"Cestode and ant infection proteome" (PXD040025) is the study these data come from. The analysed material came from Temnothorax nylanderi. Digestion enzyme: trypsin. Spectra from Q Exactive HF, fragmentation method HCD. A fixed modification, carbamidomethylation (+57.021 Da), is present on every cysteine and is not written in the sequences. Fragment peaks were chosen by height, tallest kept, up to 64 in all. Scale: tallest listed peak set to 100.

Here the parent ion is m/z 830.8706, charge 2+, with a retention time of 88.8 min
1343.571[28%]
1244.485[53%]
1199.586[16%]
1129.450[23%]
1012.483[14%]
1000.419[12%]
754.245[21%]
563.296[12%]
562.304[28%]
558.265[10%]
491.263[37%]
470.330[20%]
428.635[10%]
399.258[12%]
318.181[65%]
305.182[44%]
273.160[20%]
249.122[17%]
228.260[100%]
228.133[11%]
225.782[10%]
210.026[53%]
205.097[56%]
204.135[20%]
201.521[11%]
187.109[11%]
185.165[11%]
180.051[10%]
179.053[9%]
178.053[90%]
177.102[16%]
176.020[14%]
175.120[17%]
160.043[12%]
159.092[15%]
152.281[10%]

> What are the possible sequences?
* FGLVDEDCYAWTGK - very high, 99%

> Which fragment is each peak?
159.092 (imm. W), 177.102 (a2), 187.109 (y2-NH3), 204.135 (y2), 205.097 (b2), 305.182 (y3), 318.181 (b3), 491.263 (y4), 562.304 (y5), 1000.419 (y8), 1129.450 (y9), 1244.485 (y10), 1343.571 (y11)

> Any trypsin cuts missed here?
Missed cleavages: none.